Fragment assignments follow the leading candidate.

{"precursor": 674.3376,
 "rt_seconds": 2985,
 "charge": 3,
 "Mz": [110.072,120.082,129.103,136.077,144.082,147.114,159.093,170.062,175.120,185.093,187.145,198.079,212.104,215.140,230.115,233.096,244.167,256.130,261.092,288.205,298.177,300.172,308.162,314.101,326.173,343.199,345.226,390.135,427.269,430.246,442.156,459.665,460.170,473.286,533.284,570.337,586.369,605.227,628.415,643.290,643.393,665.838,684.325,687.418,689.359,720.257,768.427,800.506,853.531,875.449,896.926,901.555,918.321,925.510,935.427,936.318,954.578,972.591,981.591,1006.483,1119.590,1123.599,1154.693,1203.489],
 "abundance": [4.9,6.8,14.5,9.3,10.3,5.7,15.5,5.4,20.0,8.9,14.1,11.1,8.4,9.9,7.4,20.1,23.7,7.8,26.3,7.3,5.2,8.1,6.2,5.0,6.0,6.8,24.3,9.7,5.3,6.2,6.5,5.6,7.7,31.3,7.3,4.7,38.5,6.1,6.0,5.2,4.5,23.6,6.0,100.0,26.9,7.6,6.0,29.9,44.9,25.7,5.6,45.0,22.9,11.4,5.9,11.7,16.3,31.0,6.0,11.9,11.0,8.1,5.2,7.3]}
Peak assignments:
ion	m/z
y_6	687.418
y_8	901.555
y_5	586.369
y_4	473.286
y_9	972.591
y_7	800.506
b_2	261.092
y_3	345.226
b_8-H2O	918.321
a_2	233.096
y_1	175.120
y_9-H2O	954.578
internal TL-CO	187.145
internal TL	215.140
b_3	390.135
internal ESQN[Deamidated]	460.170
b_6	720.257
b_11-H2O	1203.489
y_2	288.205
internal TIQ	343.199
b_5	605.227
y_11-H2O	1154.693
Peptide candidates:
1) MEESQN[Deamidated]ESLATLTIQGIR - highly likely, 90%
2) MEESQ[Deamidated]NESLATLTIQGIR - less likely, 5%
The fragments leave the site open.
Modified residues: deamidation on N6
Monoisotopic mass: 2019.9783 Da
Precursor mass error: +6.3 ppm
Share of listed intensity explained: 53%
Cleavages seen: 13 of 17
Protein match: B-cell antigen receptor complex-associated protein beta chain (CD79B, P40259)
Species: Homo sapiens
Neutral mass: 2019.991 Da
Order not shown by the fragments: M1-E2, S4-Q5, E7-L9

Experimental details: The sample analysed here came from Homo sapiens. Enzymatic digestion was performed using trypsin. Acquired with HCD fragmentation.